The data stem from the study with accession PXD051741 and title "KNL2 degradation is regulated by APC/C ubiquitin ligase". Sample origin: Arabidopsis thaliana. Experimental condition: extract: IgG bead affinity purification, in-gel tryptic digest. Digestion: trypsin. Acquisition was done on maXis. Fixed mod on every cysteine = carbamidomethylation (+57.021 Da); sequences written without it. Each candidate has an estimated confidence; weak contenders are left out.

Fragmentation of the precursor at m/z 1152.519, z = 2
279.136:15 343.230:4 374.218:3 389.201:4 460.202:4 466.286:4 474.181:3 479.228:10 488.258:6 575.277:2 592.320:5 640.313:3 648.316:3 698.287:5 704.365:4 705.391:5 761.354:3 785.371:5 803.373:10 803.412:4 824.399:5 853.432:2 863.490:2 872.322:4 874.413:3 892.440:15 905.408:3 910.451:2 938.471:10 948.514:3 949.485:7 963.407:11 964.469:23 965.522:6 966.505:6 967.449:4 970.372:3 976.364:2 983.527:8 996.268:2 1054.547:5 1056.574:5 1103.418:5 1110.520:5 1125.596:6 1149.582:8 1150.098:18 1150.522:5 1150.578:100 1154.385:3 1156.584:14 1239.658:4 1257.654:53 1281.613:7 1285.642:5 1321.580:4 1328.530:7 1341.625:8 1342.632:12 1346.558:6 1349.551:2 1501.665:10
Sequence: GVIAM[Oxidation]EWCPSDSSYLLTCAK
Conf.: 0.90
Not ruled out: none close
Molecular formula: C99H154N24O33S3 | Explained intensity: 19% | Bonds covered: 7 of 19
Ions assigned: 479.23 y4 | 592.32 y5 | 705.39 y6 | 1341.63 y12 | 1501.67 y13 | 488.26 b5 | 803.37 b7 | 963.41 b8 | 1349.55 b12 | 575.28 y5-NH3 | 938.47 y8-NH3 | 785.37 b7-H2O | 1342.63 y12 M+1